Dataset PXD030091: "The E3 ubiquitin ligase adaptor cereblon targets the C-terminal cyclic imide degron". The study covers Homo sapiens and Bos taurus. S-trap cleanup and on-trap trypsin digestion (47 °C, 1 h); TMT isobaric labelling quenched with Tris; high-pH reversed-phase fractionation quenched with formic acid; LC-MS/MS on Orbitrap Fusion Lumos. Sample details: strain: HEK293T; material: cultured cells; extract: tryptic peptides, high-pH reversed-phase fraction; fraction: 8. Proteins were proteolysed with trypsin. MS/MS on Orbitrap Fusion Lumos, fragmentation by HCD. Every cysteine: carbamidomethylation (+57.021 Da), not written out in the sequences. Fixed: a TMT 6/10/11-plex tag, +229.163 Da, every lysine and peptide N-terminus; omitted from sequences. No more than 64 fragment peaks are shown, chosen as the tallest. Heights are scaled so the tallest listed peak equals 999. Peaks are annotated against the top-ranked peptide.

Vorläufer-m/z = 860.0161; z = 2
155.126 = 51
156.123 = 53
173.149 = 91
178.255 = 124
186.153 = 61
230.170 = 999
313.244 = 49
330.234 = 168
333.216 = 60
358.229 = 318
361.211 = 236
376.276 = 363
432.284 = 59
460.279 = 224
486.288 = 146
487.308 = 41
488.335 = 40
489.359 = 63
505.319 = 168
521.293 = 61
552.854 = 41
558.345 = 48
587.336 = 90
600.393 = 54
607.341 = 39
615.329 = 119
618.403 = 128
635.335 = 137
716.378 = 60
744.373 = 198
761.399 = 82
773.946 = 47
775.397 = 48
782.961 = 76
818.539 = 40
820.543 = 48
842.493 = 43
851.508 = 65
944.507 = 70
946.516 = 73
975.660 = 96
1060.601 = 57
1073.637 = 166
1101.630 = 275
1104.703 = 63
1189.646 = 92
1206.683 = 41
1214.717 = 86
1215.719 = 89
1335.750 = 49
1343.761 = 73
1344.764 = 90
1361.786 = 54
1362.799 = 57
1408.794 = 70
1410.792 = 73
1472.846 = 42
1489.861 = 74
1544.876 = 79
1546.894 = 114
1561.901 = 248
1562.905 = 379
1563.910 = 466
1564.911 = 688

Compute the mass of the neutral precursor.
The neutral mass is 1718.018 Da, from (m/z − 1.00728) × 2.

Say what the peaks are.
376.28: y1; 505.32: y2; 618.40: y3; 975.66: y4; 488.34: y4++; 1104.70: y5; 552.85: y5++; 358.23: b1; 486.29: b2; 615.33: b3; 744.37: b4; 1101.63: b5; 1214.72: b6; 1343.76: b7; 487.31: y2-H2O; 600.39: y3-H2O; 330.23: a1; 587.34: a3; 716.38: a4; 1073.64: a5; 851.51: p-NH3++; 230.17: intact tag; 1215.72: b6 iso1; 1344.76: b7 iso1

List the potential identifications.
QQEEKIEK, 99%